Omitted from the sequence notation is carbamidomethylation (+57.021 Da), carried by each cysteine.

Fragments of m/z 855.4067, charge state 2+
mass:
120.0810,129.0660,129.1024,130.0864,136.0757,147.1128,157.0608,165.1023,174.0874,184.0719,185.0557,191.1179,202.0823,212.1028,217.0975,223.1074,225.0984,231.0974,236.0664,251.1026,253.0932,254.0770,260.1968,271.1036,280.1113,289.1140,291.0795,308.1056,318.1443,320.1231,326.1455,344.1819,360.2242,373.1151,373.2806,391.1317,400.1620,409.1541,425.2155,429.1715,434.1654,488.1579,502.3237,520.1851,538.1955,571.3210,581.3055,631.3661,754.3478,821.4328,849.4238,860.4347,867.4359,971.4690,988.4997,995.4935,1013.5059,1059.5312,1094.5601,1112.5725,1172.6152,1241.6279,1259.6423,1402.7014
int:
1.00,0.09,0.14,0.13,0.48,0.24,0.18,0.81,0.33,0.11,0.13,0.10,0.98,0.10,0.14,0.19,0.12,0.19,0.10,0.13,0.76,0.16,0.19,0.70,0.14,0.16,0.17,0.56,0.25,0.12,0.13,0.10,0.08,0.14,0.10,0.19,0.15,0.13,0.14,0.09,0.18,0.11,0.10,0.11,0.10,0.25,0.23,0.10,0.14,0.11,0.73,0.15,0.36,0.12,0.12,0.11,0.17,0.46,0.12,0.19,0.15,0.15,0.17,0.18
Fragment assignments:
120.0810	imm. F
129.1024	y1-H2O
130.0864	y1-NH3
147.1128	y1
260.1968	y2
280.1113	a2
308.1056	b2
344.1819	internal TEI
373.2806	y3
409.1541	b3
429.1715	internal AQND
502.3237	y4
520.1851	b4-H2O
538.1955	b4
631.3661	y5
860.4347	y7
971.4690	y8-NH3
988.4997	y8
1059.5312	y9
1172.6152	y10
1402.7014	y12
What it could be: {"FCTEIAQNDEEILK": "99%"}
Formula: C73H116N18O27S
Mass error: +0.6 ppm
Matched intensity: 30%
Bonds covered: 11 of 13
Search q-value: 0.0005
Stretches of unproven order: F1-C2, N8-D9

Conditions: The study covers Spodoptera frugiperda and Trichoplusia ni. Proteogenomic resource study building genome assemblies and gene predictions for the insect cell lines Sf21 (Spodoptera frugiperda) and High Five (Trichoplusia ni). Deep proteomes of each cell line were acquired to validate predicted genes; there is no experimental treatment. Conditions of this sample: strain: Sf21; material: cells; extract: tryptic peptides, high pH reversed-phase prefractionated; method: MaxQuant Andromeda peak list, HCD FTMS. Proteins were cut into peptides with trypsin. Multiply charged fragments may be listed at their singly charged m/z, since the data were charge-deconvoluted.